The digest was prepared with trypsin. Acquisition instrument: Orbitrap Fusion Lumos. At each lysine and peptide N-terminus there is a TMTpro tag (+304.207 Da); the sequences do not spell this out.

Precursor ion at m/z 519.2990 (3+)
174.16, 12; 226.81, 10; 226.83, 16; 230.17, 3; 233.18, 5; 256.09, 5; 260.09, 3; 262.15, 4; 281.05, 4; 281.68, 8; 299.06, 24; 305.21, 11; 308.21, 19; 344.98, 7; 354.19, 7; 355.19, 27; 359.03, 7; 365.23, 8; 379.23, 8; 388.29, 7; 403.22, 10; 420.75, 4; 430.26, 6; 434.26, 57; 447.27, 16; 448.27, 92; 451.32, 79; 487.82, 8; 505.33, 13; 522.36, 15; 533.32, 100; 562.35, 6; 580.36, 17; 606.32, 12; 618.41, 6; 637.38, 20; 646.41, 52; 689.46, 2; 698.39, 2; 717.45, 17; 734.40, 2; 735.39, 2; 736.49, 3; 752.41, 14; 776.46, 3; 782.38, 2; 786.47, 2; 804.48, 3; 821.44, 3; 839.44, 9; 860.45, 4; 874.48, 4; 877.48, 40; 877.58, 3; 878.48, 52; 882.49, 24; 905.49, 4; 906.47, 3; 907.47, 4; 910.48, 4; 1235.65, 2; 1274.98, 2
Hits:
1) EVIASN[Deamidated]GEK	0.99
Modifications: deamidation on N6
Chemical formula: C55[13C]14H116N12[15N]4O23
Theoretical neutral mass: 1554.8750 Da
Error: +0.1 ppm
Matched intensity: 47%
Bonds covered: 8 of 8
Observed mass: 1554.875 Da
Fragment matches: 533.32 (b2), 451.32 (y1), 434.26 (b1), 646.41 (b3), 637.38 (y3), 717.45 (b4), 580.36 (y2), 752.41 (y4), 505.33 (a2), 305.21 (intact tag), 839.44 (y5), 281.68 (y2-H2O++), 562.35 (y2-H2O), 618.41 (a3), 910.48 (y6), 260.09 (int(SN[Deamidated]G)), 821.44 (y5-H2O), 804.48 (b5), 735.39 (y4-NH3), 786.47 (b5-H2O), 689.46 (a4), 734.40 (y4-H2O)